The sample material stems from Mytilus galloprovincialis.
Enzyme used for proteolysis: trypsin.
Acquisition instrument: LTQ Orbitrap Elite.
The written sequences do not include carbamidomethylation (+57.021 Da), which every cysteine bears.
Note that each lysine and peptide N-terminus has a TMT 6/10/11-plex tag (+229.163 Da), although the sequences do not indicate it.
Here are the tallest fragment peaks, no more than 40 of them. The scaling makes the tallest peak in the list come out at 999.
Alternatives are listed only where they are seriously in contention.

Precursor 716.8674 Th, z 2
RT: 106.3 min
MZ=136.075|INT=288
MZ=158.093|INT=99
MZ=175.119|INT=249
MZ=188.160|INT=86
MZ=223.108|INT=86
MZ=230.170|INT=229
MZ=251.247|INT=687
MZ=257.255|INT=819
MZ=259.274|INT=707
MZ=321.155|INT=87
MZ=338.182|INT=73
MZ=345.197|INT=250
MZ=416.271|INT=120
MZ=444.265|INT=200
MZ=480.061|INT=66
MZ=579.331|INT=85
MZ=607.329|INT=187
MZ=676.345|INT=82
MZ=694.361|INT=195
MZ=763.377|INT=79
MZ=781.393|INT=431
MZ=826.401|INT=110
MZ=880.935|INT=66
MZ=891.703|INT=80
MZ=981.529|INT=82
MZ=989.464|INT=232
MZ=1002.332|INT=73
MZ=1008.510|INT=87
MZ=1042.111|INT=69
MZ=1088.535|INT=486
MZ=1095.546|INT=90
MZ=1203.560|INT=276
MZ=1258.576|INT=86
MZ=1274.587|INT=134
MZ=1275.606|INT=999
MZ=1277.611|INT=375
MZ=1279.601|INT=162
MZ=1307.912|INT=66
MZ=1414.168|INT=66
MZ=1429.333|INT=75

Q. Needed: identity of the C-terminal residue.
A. The residue is arginine (R).

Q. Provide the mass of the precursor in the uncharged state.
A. With 1.00728 as the proton mass, (m/z − 1.00728) × 2 = 1431.720 Da.

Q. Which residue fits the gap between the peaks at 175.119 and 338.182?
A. It works out to 163.063, which fits tyrosine (Y) (residue mass 163.063).

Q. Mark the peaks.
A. 175.119 [y1 +R]; 338.182 [y2 +Y]; 826.401 [y7]; 989.464 [y8 +Y]; 1088.535 [y9 +V]; 345.197 [b1 +D]; 444.265 [b2 +V]; 607.329 [b3 +Y]; 694.361 [b4 +S]; 781.393 [b5 +S]; 1008.510 [b7 +LN]; 1095.546 [b8 +S]; 158.093 [y1-17]; 321.155 [y2-17]; 676.345 [b4-18]; 763.377 [b5-18]; 416.271 [a2]; 579.331 [a3]; 136.075 [imm Y]; 230.170 [whole tag]

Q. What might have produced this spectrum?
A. DVYSSLNSYR (confidence 0.99)

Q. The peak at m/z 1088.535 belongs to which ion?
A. It is y9 at m/z 1088.535: the last 9 residues (VYSSLNSYR), charge 1+.